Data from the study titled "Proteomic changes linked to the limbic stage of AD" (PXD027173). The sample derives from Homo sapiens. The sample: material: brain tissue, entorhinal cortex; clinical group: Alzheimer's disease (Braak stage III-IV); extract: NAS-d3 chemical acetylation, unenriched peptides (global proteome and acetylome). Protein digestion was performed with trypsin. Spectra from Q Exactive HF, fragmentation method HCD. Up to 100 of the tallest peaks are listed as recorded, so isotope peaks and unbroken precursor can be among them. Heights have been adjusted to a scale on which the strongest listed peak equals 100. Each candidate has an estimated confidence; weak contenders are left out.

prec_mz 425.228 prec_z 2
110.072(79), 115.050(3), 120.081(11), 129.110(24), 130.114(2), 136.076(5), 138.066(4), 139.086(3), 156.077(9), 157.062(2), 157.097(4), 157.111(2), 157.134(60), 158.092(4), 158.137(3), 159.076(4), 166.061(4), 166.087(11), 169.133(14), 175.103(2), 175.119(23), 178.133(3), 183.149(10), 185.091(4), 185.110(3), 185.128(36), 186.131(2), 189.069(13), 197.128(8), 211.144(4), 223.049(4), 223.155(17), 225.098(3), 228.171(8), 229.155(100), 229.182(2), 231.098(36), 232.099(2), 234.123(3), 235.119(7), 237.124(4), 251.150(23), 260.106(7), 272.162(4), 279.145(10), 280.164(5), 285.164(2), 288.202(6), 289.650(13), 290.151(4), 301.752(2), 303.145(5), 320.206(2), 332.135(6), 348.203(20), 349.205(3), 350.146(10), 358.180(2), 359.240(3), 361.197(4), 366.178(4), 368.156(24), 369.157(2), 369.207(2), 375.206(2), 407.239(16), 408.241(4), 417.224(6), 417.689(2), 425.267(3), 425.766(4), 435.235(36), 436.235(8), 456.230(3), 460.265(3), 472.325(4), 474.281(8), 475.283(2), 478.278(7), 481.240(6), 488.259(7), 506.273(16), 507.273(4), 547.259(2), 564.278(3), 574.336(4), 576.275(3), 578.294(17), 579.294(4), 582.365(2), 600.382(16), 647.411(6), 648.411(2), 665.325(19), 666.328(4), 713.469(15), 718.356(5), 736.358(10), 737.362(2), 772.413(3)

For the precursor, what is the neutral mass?
First m/z − 1.00728, then × 2: 848.441 Da.

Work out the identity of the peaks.
231.098 -> y2+ +PD, 368.156 -> y3+ +H, 481.240 -> y4+ +I, 578.294 -> y5+ +P, 289.650 -> y5++, 665.325 -> y6+ +S, 736.358 -> y7+ +A, 185.128 -> b2+ +LA, 272.162 -> b3+ +S, 350.146 -> y3-H2O+, 718.356 -> y7-H2O+, 157.134 -> a2+, 348.203 -> internal-PIH, 435.235 -> internal-SPIH, 110.072 -> imm. H, 158.137 -> a2+ M+1, 186.131 -> b2+ M+1, 232.099 -> y2+ M+1, 290.151 -> y5++ M+1, 349.205 -> internal-PIH M+1, 369.157 -> y3+ M+1, 436.235 -> internal-SPIH M+1, 579.294 -> y5+ M+1, 666.328 -> y6+ M+1, 737.362 -> y7+ M+1

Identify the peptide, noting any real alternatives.
1) LASPIHPD (prob. 0.99)

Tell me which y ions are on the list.
y2, y3, y4, y5, y6 and y7.

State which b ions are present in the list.
b2 and b3.